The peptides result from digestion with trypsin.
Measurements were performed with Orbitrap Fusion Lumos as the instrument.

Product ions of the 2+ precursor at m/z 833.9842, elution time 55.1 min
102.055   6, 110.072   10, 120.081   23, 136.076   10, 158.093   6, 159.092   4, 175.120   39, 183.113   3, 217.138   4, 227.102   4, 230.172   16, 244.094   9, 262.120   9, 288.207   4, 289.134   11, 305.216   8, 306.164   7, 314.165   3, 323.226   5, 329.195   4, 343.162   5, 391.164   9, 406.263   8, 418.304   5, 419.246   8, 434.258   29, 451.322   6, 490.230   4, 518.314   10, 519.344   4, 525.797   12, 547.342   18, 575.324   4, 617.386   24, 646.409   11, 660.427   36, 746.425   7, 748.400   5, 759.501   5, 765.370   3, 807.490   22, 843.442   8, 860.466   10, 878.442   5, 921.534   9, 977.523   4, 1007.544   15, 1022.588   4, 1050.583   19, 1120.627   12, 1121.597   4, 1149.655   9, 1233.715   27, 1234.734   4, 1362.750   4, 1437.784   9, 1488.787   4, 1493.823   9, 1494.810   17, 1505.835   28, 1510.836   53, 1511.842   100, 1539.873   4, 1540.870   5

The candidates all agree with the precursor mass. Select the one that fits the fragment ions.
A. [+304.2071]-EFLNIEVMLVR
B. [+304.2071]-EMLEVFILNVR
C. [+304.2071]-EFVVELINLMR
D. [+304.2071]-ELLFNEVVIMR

D.

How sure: confident
Marked peaks:
E immonium 102.055
F immonium 120.081
y1-NH3 158.093
y1 175.120
internal NE 244.094
internal FN 262.120
y2-NH3 289.134
intact tag 305.216
y2 306.164
internal NEV 343.162
internal FNE 391.164
a1 406.263
y3 419.246
b1 434.258
internal FNEV 490.230
y4 518.314
a2 519.344
b2 547.342
y5 617.386
b3 660.427
y6 746.425
b4 807.490
y7-NH3 843.442
y7 860.466
b5 921.534
y8 1007.544
a6 1022.588
b6 1050.583
y9 1120.627
b7 1149.655
y10 1233.715